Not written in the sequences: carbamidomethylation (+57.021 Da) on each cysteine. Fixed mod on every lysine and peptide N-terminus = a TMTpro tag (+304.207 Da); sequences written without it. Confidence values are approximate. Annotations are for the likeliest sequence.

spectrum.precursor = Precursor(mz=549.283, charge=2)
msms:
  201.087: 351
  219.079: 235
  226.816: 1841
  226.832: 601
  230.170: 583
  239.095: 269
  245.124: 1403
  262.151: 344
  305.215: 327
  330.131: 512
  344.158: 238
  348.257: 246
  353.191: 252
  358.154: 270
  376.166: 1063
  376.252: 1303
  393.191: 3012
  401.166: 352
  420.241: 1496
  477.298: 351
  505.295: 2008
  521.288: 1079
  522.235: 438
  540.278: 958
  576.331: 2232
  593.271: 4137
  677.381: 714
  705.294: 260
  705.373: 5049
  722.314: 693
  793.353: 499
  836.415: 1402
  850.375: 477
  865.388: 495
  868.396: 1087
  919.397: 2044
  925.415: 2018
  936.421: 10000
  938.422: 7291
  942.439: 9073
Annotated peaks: 262.151 [y2 +SR]; 393.191 [y3 +M]; 522.235 [y4 +E]; 593.271 [y5 +A]; 722.314 [y6 +E]; 376.252 [b1 +A]; 505.295 [b2 +E]; 576.331 [b3 +A]; 705.373 [b4 +E]; 836.415 [b5 +M]; 245.124 [y2-NH3]; 376.166 [y3-NH3]; 705.294 [y6-NH3]; 348.257 [a1]; 477.298 [a2]; 677.381 [a4]; 540.278 [precursor-H2O^2]; 330.131 [internal-EAE]; 305.215 [cleaved tag]
Putative IDs: {"AEAEMSR": "99%"}
Mods: only the fixed ones; Chemical formula: C38[13C]7H77N11[15N]2O16S; Matched intensity: 39%; Backbone bonds with an ion: 5 of 6; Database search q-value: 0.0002; Species: Bdellovibrio bacteriovorus; Residues the ladder does not order: S6-R7

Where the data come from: Taxon: Bdellovibrio bacteriovorus HD100. The sample: strain: HD100 and K-12 MG1655; material: cell pellet; genotype: wild type; medium: Ca/HEPES buffer. Proteolysis was carried out with trypsin. Instrument: Orbitrap Fusion Lumos.